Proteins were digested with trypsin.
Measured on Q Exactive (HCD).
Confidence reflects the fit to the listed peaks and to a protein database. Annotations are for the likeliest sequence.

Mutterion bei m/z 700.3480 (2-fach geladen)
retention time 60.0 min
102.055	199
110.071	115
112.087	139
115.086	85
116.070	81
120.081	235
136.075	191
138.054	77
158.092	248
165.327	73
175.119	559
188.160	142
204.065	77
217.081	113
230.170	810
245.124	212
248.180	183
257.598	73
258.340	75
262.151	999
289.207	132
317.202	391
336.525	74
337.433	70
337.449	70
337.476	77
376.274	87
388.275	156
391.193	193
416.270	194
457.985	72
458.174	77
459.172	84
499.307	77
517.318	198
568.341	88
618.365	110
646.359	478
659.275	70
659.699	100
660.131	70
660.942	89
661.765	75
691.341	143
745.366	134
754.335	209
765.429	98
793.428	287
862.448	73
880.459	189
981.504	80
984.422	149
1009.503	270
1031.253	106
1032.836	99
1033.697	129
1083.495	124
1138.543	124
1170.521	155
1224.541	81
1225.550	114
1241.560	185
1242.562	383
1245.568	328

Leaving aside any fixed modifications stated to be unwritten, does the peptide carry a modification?
Yes. To be listed: a TMT 6/10/11-plex tag on the N-terminus.

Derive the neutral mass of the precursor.
Neutral mass = 2 × (m/z − 1.00728) = 1398.681 Da.

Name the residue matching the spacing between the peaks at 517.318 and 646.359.
The observed gap, 129.041, agrees with the residue mass of glutamate (E), 129.043.

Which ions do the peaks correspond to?
175.12 y1; 262.15 y2; 391.19 y3; 754.34 y6; 984.42 y8; 1083.50 y9; 317.20 b1; 416.27 b2; 517.32 b3; 646.36 b4; 793.43 b5; 880.46 b6; 1009.50 b7; 1138.54 b8; 158.09 y1-NH3; 245.12 y2-NH3; 499.31 b3-H2O; 862.45 b6-H2O; 289.21 a1; 388.28 a2; 618.37 a4; 765.43 a5; 981.50 a7; 691.34 prec-H2O++; 217.08 SE internal; 102.06 imm(E); 112.09 imm(R-NH3); 120.08 imm(F); 230.17 intact tag

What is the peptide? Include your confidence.
(tmt)-SVTEFSEESR (near certain, 99%)